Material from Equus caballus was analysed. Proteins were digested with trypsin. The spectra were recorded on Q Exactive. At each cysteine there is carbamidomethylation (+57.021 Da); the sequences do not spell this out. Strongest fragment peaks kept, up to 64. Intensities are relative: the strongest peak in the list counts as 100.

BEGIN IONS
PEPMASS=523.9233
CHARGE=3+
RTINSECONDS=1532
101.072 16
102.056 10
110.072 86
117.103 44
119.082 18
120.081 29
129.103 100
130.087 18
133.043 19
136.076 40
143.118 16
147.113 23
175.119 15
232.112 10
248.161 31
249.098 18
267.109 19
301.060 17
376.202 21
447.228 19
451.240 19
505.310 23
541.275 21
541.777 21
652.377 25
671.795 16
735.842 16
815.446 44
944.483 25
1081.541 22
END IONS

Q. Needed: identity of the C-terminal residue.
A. Lysine [K].

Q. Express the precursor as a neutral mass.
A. Neutral mass: 1568.748 Da; formula: (m/z − 1.00728) × 3.

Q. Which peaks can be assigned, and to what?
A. y1 147.113, y4 505.310, y5 652.377, y6 815.446, y7 944.483, y8 1081.541, y8^2+ 541.275, y11^2+ 735.842, y1-H2O 129.103, y1-NH3 130.087, a2 232.112, int(HE-H2O) 249.098, int(HE) 267.109, immonium Q 101.072, immonium E 102.056, immonium H 110.072, immonium F 120.081, immonium C(cam) 133.043, immonium Y 136.076, y8^2+ M+1 541.777

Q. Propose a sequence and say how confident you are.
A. VCTQHEYFTTRK
Certainty: firm, 99%
Not ruled out: none

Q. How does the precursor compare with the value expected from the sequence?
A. Expected m/z 523.9208; deviation +4.8 ppm.

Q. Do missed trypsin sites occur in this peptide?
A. Uncut after R11; total 1.

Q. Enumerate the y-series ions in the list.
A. y1, y4, y5, y6, y7, y8 and y11.